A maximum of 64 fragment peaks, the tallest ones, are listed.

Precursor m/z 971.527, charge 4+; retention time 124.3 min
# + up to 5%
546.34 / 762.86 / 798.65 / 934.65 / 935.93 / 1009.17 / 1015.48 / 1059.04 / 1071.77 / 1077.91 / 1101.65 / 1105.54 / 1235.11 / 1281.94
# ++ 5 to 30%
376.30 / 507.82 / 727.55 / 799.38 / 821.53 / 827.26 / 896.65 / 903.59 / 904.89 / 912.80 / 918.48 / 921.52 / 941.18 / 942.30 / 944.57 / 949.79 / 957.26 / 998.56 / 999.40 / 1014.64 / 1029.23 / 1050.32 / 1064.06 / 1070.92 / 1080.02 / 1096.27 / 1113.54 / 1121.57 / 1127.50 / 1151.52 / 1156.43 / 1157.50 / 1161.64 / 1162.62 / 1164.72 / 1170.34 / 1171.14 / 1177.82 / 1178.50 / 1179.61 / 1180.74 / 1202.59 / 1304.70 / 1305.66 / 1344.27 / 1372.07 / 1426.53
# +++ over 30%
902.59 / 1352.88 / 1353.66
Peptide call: (+229.16)-LSLALAFSFPPVASEQPHSELGNTQQQTELGK(+229.16)
ID confidence: very likely, 90%
Modifications: a TMT 6/10/11-plex tag on the N-terminus and a TMT 6/10/11-plex tag on K32
Theoretical neutral mass: 3882.0569 Da
Share of listed intensity explained: 38%
Bond coverage: 6 of 31
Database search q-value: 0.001
Order not fixed by the main ion series: L1-L5, F7-F9, P10-Q16, P17-E29, L30-G31
Interpreted peaks:
376.30: y1
546.34: y3
998.56: y16++
1352.88: y23++
902.59: y23+++
727.55: b5
798.65: b6
1179.61: b9
944.57: b16++
1096.27: b19-H2O++
1014.64: b8-H2O or y7-H2O
1161.64: b9-H2O or y19-H2O++
1426.53: b25++ or y24++

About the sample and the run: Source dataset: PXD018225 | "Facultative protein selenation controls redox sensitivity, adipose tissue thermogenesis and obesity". The sample was sourced from Mus musculus. The proteins underwent trypsin digestion. Spectra were recorded on LTQ Orbitrap Velos using CID fragmentation. The fragment scans are low resolution (about ±0.5 m/z).